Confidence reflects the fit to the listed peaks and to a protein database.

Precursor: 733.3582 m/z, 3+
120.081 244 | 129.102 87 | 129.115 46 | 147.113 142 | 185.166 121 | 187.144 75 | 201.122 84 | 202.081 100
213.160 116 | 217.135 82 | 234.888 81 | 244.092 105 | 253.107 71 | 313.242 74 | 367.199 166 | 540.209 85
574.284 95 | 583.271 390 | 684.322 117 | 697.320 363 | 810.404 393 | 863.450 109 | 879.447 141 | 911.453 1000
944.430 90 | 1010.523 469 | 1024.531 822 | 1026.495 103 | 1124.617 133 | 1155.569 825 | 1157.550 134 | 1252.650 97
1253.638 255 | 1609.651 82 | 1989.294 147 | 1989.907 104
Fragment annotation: 129.102 -> y1-18, 147.113 -> y1, 185.166 -> internal IV-28, 202.081 -> b2, 213.160 -> internal IV, 244.092 -> internal DQ, 367.199 -> y3, 583.271 -> y5, 684.322 -> b7-17, 697.320 -> y6, 810.404 -> y7, 911.453 -> y8, 944.430 -> b9, 1024.531 -> y9, 1155.569 -> y10
Sequence: NSETGIVDQVMLTLNSEGYK - 99%
Mods: none
Theoretical neutral mass: 2197.0573 Da
Precursor error: -2.0 ppm
Intensity explained: 64%
Observed mass: 2197.053 Da
Residues the ladder does not order: N1-S2, E3-Q9, S16-E17, G18-Y19

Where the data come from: Species in the dataset: Spodoptera frugiperda and Trichoplusia ni. Sample conditions: strain: High Five; material: cells; extract: tryptic peptides, high pH reversed-phase prefractionated; method: MaxQuant Andromeda peak list, HCD FTMS. Protease used: trypsin. The software merged each recognised isotope cluster into one peak at charge 1.